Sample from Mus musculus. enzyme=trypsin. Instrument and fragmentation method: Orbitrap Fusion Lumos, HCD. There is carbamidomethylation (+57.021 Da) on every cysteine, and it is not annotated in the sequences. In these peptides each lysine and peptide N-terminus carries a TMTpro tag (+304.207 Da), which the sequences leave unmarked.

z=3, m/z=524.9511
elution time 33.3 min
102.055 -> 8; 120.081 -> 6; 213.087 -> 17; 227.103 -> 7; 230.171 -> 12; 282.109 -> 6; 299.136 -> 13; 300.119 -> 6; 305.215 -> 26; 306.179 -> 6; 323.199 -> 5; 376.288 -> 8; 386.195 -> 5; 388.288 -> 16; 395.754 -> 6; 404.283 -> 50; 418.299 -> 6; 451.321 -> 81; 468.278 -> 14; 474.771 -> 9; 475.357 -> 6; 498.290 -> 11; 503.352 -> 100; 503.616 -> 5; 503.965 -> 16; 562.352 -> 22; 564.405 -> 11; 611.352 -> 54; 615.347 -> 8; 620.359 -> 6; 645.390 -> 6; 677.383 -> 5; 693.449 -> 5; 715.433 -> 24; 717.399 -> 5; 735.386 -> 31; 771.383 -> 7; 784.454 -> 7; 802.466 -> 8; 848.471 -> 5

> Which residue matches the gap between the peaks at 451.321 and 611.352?
The gap amounts to 160.031; the matching residue is cysteine (C) with carbamidomethylation at residue mass 160.031.

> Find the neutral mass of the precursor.
A neutral mass of 1571.831 Da follows from (m/z − 1.00728) × 3.

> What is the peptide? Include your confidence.
VVPDSCCK
Match confidence: firm

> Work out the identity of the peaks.
mz,ion
451.321,y1+
611.352,y2+
306.179,y2++
771.383,y3+
386.195,y3++
404.283,b1+
503.352,b2+
715.433,b4+
802.466,b5+
784.454,b5-H2O+
376.288,a1+
475.357,a2+
213.087,internal PD
282.109,internal PDS-H2O
300.119,internal PDS
305.215,tag ion

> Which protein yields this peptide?
CD151 antigen (Cd151, O35566), residues 179 to 186.

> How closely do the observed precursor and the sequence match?
Calculation gives m/z 524.9505, hence an error of +1.1 ppm.

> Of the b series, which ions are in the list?
b1, b2, b4 and b5.